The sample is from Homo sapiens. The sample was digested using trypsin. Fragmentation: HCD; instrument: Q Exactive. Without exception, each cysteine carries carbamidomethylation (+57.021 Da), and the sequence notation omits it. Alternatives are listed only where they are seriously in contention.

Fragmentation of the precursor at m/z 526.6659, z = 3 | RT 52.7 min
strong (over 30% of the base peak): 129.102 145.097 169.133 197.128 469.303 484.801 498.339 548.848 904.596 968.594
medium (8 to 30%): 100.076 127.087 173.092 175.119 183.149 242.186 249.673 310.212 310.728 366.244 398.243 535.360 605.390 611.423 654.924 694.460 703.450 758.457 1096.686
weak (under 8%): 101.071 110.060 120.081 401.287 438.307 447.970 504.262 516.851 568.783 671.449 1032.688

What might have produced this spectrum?
ATPVIKPIM[+15.9949]LPLLR (near certain)

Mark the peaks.
175.119 -> y1; 401.287 -> y3; 498.339 -> y4; 249.673 -> y4²⁺; 611.423 -> y5; 758.457 -> y6; 968.594 -> y8; 484.801 -> y8²⁺; 1096.686 -> y9; 548.848 -> y9²⁺; 605.390 -> y10²⁺; 654.924 -> y11²⁺; 703.450 -> y12²⁺; 469.303 -> y12³⁺; 173.092 -> b2; 694.460 -> y6-CH4SO; 904.596 -> y8-CH4SO; 1032.688 -> y9-CH4SO; 516.851 -> y9-CH4SO²⁺; 671.449 -> y12-CH4SO²⁺; 145.097 -> a2; 169.133 -> int. PV-CO; 197.128 -> int. PV; 242.186 -> int. IK; 310.212 -> int. PVI; 438.307 -> int. PVIK; 535.360 -> int. PVIKP